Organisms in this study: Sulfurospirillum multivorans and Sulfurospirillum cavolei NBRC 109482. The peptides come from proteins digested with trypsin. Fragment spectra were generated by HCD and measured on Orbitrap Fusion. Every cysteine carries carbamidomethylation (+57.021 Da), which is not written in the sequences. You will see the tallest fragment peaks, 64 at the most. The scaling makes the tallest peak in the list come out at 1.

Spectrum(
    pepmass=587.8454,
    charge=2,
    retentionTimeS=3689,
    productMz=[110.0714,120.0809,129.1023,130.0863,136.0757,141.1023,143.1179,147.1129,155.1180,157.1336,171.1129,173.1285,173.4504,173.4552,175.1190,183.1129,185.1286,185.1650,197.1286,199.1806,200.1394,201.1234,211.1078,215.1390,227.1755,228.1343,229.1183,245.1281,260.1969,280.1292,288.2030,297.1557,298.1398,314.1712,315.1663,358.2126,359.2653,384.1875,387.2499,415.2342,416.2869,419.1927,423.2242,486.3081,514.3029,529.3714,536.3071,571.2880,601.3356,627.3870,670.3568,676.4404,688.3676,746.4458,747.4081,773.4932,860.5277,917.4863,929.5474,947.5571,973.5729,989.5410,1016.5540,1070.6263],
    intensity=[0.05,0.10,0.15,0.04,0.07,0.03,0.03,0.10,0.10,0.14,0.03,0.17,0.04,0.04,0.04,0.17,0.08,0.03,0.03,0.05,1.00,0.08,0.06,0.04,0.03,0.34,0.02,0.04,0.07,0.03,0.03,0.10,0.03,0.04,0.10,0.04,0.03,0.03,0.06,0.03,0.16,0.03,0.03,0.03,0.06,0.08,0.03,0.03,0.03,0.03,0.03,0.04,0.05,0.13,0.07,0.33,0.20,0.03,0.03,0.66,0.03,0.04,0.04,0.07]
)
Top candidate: NLSSPFIGVLK (firm)
Modified residues: none
Formula: C55H91N13O15
Calculated mass: 1173.6758 Da
Precursor mass error: +0.4 ppm
Intensity explained: 67%
Bond coverage: 9 of 10
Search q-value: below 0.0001
Taxon: Sulfurospirillum multivorans
Order not fixed by the main ion series: N1-L2
Fragment matches: 147.11 is y1, 260.20 is y2, 359.27 is y3, 416.29 is y4, 529.37 is y5, 676.44 is y6, 773.49 is y7, 387.25 is y7^2, 860.53 is y8, 947.56 is y9, 228.13 is b2, 315.17 is b3, 129.10 is y1-18, 130.09 is y1-17, 929.55 is y9-18, 211.11 is b2-17, 297.16 is b3-18, 298.14 is b3-17, 384.19 is b4-18, 200.14 is a2, 143.12 is int. IG-28, 171.11 is int. IG, 245.13 is int. PF, 358.21 is int. PFI, 415.23 is int. PFIG, 419.19 is int. SSPF, 514.30 is int. PFIGV, 627.39 is int. PFIGVL, 120.08 is imm. F
Likely also present: LSNLPILFEK (2+), giving 201.12 is b2, 423.22 is y3, 536.31 is y4, 746.45 is y6, 973.57 is y8